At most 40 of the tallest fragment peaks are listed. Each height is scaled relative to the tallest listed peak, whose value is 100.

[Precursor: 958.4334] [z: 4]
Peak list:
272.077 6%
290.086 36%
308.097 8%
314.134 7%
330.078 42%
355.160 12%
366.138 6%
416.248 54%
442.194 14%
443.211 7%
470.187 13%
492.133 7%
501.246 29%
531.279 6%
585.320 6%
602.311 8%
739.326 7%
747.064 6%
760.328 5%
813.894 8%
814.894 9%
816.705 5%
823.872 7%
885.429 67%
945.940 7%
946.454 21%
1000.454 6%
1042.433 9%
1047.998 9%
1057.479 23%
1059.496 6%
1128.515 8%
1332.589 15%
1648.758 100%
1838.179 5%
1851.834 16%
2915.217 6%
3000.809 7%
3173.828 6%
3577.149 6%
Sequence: SPEQPAESDTPSELELSGHGPAAEASGAAGDPADADPATK - probable, 90%
Modifications: none | Chemical formula: C158H244N44O67 | Calculated mass: 3829.7038 Da | Precursor mass error: +0.2 ppm | Explained intensity: 38% | From protein: A-kinase anchor protein 12 (Akap12, Q9WTQ5) | Residues: 11-50 | Organism: Mus musculus | Order not shown by the fragments: S1-E3, P5-E7, S8-T10, P11-A28, P32-D34, P37-K40
Marked peaks: b3 at 314.134, int. PEQ at 355.160, y4 at 416.248, b4 at 442.194, y9++ at 443.211, int. PADAD at 470.187, y5 at 531.279, y6 at 602.311, b7 at 739.326, y9 at 885.429, y10 at 1000.454, b10 at 1042.433, y11 at 1057.479, y12 at 1128.515

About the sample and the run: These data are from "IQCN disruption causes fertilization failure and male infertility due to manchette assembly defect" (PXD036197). Species of origin: Mus musculus. Experimental condition: strain: C57BL/6J; material: testis; time: 8 weeks of age; extract: calmodulin immunoprecipitation eluate. Proteins were cut into peptides with trypsin. Acquired on Q Exactive HF. The peak lists were processed by MaxQuant, which moves fragments of known charge to their 1+ m/z.